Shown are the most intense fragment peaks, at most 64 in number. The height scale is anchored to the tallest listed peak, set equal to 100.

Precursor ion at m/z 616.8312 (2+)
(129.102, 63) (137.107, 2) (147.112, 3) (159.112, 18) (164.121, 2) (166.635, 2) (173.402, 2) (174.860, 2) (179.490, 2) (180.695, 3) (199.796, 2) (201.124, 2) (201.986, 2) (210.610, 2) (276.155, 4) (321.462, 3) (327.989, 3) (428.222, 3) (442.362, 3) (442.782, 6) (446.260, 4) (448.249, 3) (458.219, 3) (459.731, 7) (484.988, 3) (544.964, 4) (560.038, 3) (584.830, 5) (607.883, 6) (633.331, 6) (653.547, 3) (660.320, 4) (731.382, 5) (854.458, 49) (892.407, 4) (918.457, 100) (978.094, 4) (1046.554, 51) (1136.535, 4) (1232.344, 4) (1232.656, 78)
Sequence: SVKPM[Oxidation]LDGLEK
Confidence: 99%
Other contenders: n/a
PTMs: oxidation on M5 | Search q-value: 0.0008 | Order not shown by the fragments: S1-V2, P4-D7, G8-L9
Fragment annotation: 129.102 (y1-H2O) | 147.112 (y1) | 159.112 (a2) | 276.155 (y2) | 446.260 (y4) | 459.731 (y8^2) | 584.830 (prec-CH4SO^2) | 854.458 (y8-CH4SO) | 918.457 (y8) | 1046.554 (y9) | 1232.656 (prec)

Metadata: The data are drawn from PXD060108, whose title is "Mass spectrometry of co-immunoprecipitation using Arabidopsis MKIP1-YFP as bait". In terms of species, the sample is from Arabidopsis thaliana. Experimental condition: strain: Col-0; extract: anti-YFP co-immunoprecipitate. Proteins were proteolysed with trypsin. Measured on Q Exactive. Processing: isotope clusters collapsed and converted to charge 1; other peaks left as measured.